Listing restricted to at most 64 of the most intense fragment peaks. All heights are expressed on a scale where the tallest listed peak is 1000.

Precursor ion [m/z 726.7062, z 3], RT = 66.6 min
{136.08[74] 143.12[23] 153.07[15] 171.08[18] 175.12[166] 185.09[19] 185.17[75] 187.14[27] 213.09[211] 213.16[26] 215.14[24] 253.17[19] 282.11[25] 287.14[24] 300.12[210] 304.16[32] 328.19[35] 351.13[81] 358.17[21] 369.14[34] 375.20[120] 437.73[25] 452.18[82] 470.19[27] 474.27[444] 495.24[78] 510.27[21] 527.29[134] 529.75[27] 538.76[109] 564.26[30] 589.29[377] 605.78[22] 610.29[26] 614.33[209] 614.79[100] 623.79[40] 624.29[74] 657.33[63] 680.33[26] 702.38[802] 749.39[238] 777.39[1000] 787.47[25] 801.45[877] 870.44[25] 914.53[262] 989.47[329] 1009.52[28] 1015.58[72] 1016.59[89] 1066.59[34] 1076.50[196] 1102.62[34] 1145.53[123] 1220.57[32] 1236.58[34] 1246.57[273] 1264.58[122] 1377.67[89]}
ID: (+57.02)-IRAESYPDSSTLVIDVAER, toss-up; or IRAE(+57.02)SYPDSSTLVIDVAER, long shot
The doubt is over which residue is modified.
Assignments, assuming the first: immonium Y 136.08, a1 143.12, y1 175.12, internal PD-CO 185.09, internal LV-CO 185.17, internal TL-CO 187.14, internal PD 213.09, internal LV 213.16, internal TL 215.14, internal PDS-H2O 282.11, y2-NH3 287.14, internal PDS 300.12, y2 304.16, internal VID 328.19, y3-NH3 358.17, y3 375.20, b7^2 437.73, y4 474.27, b8^2 495.24, b4-NH3 510.27, b4 527.29, b9-H2O^2 529.75, b9^2 538.76, y5 589.29, b5 614.33, b11-H2O^2 623.79, b12-H2O^2 680.33, y6 702.38, a6 749.39, b6 777.39, y7 801.45, y8 914.53, b8 989.47, y9 1015.58, b9 1076.50, y10 1102.62, b10-H2O 1145.53, a11 1236.58, b11-H2O 1246.57, b11 1264.58, b12 1377.67

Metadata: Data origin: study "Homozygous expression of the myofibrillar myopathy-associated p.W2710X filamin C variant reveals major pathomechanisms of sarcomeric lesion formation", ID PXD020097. The sample was sourced from Mus musculus. Sample conditions: material: soleus muscle fiber sarcoplasm, laser-microdissected; extract: tryptic digest. The peptides result from digestion with trypsin. Analysis was carried out on Q Exactive.